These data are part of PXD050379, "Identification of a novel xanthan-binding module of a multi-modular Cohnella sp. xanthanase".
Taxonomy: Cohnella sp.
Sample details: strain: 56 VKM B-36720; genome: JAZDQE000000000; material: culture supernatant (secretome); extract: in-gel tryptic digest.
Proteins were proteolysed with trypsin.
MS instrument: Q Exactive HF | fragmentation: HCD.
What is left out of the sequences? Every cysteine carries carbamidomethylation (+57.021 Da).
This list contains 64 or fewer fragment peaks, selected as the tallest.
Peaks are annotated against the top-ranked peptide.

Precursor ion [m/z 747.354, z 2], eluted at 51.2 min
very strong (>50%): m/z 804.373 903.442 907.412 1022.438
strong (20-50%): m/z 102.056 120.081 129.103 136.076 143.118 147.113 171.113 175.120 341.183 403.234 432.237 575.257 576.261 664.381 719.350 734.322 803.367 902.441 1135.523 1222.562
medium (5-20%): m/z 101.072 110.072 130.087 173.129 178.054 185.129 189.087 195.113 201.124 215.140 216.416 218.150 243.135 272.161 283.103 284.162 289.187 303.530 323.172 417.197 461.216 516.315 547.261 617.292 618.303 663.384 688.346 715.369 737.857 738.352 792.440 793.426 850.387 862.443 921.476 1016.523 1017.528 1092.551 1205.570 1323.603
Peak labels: y9 1022.438, y8 907.412, b2 171.113, a2 143.118, y6 719.350, b4-H2O 341.183, y11 1222.562, y1 175.120, y10 1135.523, y3 432.237, b3 272.161, y5 618.303, y12 1323.603, p-H2O^2 738.352, y7 850.387, y4 547.261, int(TSID) 417.197
Candidates: {"AVTSIDGMTADWAR": "90%"}
PTMs: none | Molecular formula: C63H100N18O22S | Calculated monoisotopic mass: 1492.6980 Da | Matched intensity: 37% | Cleavages seen: 11 of 13 | Precursor neutral mass: 1492.693 Da